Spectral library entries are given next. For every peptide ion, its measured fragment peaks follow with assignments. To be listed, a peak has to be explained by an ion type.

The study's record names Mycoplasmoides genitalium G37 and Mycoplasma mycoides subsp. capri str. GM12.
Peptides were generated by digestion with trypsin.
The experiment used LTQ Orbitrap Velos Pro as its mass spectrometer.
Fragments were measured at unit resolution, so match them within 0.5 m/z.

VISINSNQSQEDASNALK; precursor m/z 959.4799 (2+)
{532.34, 22} y5,{603.34, 28} y6,{718.51, 21} y7,{847.51, 21} y8,{975.60, 22} y9,{1062.60, 69} y10,{1190.69, 28} y11,{1304.61, 37} y12
{1391.69, 53} y13,{1505.70, 57} y14,{1618.85, 22} y15,{1687.85, 29} y16-H2O,{1688.85, 39} y16-NH3,{1706.03, 100} y16
ID confidence: 99%

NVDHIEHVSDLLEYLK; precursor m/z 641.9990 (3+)
{516.26, 5} b9²⁺,{552.34, 4} y4,{708.43, 5} b6,{751.43, 8} b13²⁺,{778.43, 7} y6,{817.50, 4} a7,{845.52, 35} b7,{893.52, 10} y7
{927.51, 4} b8-NH3,{944.51, 11} b8,{980.60, 34} y8,{1031.68, 5} b9,{1079.52, 8} y9,{1129.68, 6} b10-NH3,{1146.68, 13} b10,{1372.85, 8} b12
{1595.86, 25} y13,{1664.86, 15} b14,{1693.02, 13} y14-H2O,{1711.03, 100} y14
ID confidence: 99%